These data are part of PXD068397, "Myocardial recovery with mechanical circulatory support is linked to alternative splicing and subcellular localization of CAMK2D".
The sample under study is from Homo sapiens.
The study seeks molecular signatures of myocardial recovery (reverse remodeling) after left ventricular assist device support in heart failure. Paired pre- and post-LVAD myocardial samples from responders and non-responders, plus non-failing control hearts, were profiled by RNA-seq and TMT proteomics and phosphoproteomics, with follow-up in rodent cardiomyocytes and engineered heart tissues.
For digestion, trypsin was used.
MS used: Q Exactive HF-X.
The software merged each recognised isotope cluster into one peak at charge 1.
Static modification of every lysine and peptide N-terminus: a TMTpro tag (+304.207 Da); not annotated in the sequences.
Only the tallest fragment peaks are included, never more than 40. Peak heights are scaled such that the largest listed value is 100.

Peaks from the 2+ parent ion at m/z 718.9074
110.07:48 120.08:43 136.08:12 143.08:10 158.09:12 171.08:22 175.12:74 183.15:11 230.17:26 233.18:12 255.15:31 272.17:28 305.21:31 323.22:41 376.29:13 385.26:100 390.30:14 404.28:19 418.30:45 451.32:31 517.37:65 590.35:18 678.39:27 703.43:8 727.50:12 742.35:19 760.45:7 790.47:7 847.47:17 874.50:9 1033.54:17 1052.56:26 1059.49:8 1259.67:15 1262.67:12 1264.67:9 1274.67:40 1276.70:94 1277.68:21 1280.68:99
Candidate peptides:
1. VGQ(+0.98)ISFDLPR	high, 98%
PTMs: deamidation on Q3
Chemical formula: C59[13C]7H106N14[15N]2O19
Calculated monoisotopic mass: 1435.7996 Da
Mass error: +0.5 ppm
Backbone bonds with an ion: 7 of 9
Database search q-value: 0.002
From protein: Mitochondrial inner membrane m-AAA protease component AFG3L2 (AFG3L2, Q9Y4W6)
Observed mass: 1435.800 Da
Residues whose order the peaks leave open: G2-Q3, F6-D7
Fragment annotation:
* 175.12 = y(1)
* 272.17 = y(2)
* 385.26 = y(3)
* 847.47 = y(7)
* 1033.54 = y(9)
* 404.28 = b(1)
* 590.35 = b(3)
* 703.43 = b(4)
* 790.47 = b(5)
* 1052.56 = b(7)
* 158.09 = y(1)-NH3
* 255.15 = y(2)-NH3
* 376.29 = a(1)
* 120.08 = F immonium
* 305.21 = tag ion